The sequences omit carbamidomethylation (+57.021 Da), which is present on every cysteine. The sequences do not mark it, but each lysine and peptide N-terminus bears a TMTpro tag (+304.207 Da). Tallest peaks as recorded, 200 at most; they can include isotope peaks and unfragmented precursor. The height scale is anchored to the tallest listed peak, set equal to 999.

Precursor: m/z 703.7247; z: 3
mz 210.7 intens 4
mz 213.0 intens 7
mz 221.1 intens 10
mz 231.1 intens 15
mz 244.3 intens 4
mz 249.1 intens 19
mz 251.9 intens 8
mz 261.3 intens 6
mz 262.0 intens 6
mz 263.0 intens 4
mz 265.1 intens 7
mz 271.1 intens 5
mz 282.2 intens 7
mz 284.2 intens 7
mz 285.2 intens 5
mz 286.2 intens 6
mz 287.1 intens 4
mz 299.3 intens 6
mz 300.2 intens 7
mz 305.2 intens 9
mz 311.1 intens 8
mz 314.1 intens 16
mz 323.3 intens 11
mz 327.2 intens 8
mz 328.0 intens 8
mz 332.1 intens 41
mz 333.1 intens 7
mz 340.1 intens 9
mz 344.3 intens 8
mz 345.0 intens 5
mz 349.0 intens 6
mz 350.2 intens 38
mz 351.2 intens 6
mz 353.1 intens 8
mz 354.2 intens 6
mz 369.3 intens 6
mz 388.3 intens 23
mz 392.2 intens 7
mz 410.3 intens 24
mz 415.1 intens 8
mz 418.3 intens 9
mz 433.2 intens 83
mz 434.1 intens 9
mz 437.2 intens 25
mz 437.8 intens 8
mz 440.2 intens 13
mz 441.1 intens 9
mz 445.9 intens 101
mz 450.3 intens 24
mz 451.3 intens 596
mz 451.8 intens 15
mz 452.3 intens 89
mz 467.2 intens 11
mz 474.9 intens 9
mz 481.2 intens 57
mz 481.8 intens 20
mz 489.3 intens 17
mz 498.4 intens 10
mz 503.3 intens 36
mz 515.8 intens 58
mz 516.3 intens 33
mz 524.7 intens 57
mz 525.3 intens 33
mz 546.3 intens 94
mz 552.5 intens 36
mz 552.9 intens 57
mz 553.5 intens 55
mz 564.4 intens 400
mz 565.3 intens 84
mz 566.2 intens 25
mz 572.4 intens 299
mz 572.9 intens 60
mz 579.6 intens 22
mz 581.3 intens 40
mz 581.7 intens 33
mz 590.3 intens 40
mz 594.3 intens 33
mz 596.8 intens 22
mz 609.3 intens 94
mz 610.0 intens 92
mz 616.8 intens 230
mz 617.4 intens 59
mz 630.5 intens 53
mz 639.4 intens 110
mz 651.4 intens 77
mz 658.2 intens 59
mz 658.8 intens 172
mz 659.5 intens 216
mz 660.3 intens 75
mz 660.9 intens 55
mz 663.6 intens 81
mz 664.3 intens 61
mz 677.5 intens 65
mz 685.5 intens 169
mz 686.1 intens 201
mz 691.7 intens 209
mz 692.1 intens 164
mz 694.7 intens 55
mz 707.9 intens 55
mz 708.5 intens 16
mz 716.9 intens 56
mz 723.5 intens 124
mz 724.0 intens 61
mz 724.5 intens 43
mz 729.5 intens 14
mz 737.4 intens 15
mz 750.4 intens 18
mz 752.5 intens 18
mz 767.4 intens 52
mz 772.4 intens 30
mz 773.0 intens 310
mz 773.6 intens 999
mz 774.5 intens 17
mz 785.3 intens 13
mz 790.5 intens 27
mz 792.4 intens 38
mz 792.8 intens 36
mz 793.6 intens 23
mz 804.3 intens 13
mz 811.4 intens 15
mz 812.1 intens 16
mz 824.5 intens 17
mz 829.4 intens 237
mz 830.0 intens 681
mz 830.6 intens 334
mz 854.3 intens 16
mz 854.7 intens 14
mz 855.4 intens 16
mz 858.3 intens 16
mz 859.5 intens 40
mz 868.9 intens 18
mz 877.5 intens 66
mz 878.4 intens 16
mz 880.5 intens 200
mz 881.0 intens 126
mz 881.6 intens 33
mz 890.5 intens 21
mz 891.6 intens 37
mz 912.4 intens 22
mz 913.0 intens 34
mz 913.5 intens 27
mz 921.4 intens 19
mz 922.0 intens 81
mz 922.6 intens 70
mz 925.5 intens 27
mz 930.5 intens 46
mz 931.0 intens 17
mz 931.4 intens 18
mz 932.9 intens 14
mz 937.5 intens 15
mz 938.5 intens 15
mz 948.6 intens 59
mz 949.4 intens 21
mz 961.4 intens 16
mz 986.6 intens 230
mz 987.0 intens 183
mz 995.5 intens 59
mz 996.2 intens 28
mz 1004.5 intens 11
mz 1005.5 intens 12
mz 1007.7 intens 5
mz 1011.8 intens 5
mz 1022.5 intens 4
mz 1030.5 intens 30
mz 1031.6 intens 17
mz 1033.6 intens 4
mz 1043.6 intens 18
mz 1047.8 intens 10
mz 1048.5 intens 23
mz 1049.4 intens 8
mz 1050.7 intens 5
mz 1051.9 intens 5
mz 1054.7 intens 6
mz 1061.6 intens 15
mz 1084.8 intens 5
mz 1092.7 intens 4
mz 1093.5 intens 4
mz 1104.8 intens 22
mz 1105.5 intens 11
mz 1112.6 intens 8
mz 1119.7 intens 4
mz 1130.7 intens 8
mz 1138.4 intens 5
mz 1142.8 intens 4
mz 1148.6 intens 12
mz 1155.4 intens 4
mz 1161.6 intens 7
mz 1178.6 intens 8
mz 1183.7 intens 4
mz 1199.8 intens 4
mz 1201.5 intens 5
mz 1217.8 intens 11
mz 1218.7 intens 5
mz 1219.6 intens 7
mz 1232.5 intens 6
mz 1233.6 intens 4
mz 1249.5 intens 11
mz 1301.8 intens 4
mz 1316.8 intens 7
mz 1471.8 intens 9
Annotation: y3 +TET (350.2); y4 +T (451.3); y5 +L (564.4); y6 +L (677.5); y7 +L (790.5); y8 +S (877.5); y9 +A (948.6); b6 (890.5); b6++ (445.9); b8 +AS (1048.5); b9++ +I (581.3); b10++ +A (616.8); b12++ +SL (716.9); b13++ +L (773.6); b14++ +L (830.0); b15++ +T (880.5); b17++ +TE (995.5); y3-H2O (332.1); y4-H2O (433.2); y5-H2O (546.3); y6-H2O (659.5); y7-H2O (772.4); b9-H2O++ (572.4); b16-H2O++ (922.0); b17-H2O++ (986.6); y3 isotope (351.2); y4-H2O isotope (434.1); y5 isotope (565.3); y8 isotope (878.4); y9 isotope (949.4); b8 isotope (1049.4)
Best match: SALENAASIASLLLTTET, highly likely
Calculated monoisotopic mass: 2108.1537 Da
Error: -0.7 ppm
Cleavages seen: 10 of 17
Precursor neutral mass: 2108.152 Da
Order taken from the database: S1-A6, A7-S8, T16-E17

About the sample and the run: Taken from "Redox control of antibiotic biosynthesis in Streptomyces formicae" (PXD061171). The sample was prepared from Streptomyces formicae. Sample details: material: whole-cell biomass; medium: SFM agar; time: 5 days growth. Digestion was done with trypsin. Tandem mass spectra were obtained on Orbitrap Eclipse by means of CID fragmentation. Fragments were measured at unit resolution, so match them within 0.5 m/z.